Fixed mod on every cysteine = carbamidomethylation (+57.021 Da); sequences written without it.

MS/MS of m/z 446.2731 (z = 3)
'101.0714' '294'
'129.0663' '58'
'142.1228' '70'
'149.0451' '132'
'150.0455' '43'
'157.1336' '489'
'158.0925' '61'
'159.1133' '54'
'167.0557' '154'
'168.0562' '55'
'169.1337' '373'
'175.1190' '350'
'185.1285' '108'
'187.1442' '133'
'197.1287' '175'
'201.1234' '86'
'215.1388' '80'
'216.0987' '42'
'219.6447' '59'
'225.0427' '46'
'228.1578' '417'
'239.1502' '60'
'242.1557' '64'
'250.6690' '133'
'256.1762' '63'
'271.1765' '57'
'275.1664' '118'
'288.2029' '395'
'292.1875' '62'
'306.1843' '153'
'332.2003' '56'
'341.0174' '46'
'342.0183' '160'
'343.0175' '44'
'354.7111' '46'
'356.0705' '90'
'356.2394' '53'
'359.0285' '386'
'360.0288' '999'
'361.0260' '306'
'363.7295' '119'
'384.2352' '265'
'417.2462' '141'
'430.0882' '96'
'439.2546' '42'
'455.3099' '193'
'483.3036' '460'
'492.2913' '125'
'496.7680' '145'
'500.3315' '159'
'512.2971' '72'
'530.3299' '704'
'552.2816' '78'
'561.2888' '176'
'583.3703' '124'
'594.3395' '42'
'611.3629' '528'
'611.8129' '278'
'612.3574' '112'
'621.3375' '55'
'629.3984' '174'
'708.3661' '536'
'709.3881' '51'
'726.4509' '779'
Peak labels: 726.4509 -> y6, 530.3299 -> y4, 611.3629 -> b5, 483.3036 -> b4, 288.2029 -> y2, 175.1190 -> y1, 101.0714 -> immonium Q, 384.2352 -> b3, 455.3099 -> a4, 629.3984 -> y5, 306.1843 -> b5++, 417.2462 -> y3, 583.3703 -> a5, 363.7295 -> y6++, 512.2971 -> internal RQVQ, 242.1557 -> b4++, 256.1762 -> b2, 158.0925 -> y1-NH3, 239.1502 -> b2-NH3, 271.1765 -> y2-NH3, 356.2394 -> a3, 354.7111 -> b6++, 594.3395 -> b5-NH3, 439.2546 -> internal PVIE
Best hit: VRQVQPVIELR (0.99)
Chemical formula: C59H105N19O16
Calculated monoisotopic mass: 1335.7987 Da
Intensity explained: 44%
Bonds covered: 9 of 10
Protein match: Type 1 encapsulin shell protein (FRAAL4503, Q0RH88)
Residues: 70-80
Species: Frankia alni
Measured neutral mass: 1335.797 Da

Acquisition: Taxon: Frankia alni ACN14a. The sample: strain: ACN14a. The digesting enzyme was trypsin. The instrument used was Q Exactive.